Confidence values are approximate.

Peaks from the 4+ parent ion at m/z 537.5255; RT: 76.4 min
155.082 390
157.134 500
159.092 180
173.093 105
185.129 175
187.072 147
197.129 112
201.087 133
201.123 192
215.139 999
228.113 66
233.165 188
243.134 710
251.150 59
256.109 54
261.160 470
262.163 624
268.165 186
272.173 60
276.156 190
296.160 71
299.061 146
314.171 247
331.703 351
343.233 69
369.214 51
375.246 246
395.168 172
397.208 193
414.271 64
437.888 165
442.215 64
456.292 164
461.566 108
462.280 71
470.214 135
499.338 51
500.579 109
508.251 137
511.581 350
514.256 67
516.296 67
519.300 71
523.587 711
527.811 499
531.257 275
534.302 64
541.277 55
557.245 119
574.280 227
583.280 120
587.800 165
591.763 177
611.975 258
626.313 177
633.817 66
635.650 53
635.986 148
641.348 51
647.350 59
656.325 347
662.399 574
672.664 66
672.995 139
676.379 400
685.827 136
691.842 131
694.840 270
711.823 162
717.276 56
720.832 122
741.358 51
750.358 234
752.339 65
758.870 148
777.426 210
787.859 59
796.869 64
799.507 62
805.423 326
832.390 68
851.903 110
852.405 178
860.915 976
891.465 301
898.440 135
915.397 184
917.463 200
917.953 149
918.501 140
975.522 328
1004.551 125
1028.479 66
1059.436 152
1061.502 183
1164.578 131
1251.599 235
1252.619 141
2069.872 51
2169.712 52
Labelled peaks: 343.233 (y3 +PVK), 499.338 (y4 +R), 662.399 (y5 +Y), 331.703 (y5 2+), 777.426 (y6 +D), 891.465 (y7 +N), 1004.551 (y8 +I), 1164.578 (y9 +C(+57.02)), 1251.599 (y10 +S), 626.313 (y10 2+), 694.840 (y11 2+ +H), 758.870 (y12 2+ +Q), 860.915 (y14 2+ +GF), 574.280 (y14 3+), 917.463 (y15 2+ +L), 611.975 (y15 3+), 635.650 (y16 3+ +A), 243.134 (b2 +LE), 314.171 (b3 +A), 685.827 (b12 2+), 750.358 (y12-NH3 2+), 851.903 (y14-H2O 2+), 852.405 (y14-NH3 2+), 296.160 (b3-H2O), 215.139 (a2), 470.214 (int(GFQH)), 516.296 (int(YRPV))
Call: LEALGFQHSC(+57.02)INDYRPVK (secure, 99%)
Theoretical neutral mass: 2146.0630 Da
Precursor mass error: +4.6 ppm
Intensity explained: 37%
Cleavages seen: 13 of 17
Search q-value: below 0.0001
Source protein: ADP-ribosyl cyclase/cyclic ADP-ribose hydrolase 2 (Bst1, Q64277)
Organism: Mus musculus
Neutral mass: 2146.073 Da
Order taken from the database: L1-E2, G5-F6, P16-K18

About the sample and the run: The biological material was derived from Mus musculus. Experimental condition: strain: EMT6; tumor type: breast cancer; extract: membrane-enriched fraction. The enzyme used for digestion was trypsin. Instrument used: Q Exactive. Fragmentation used: HCD.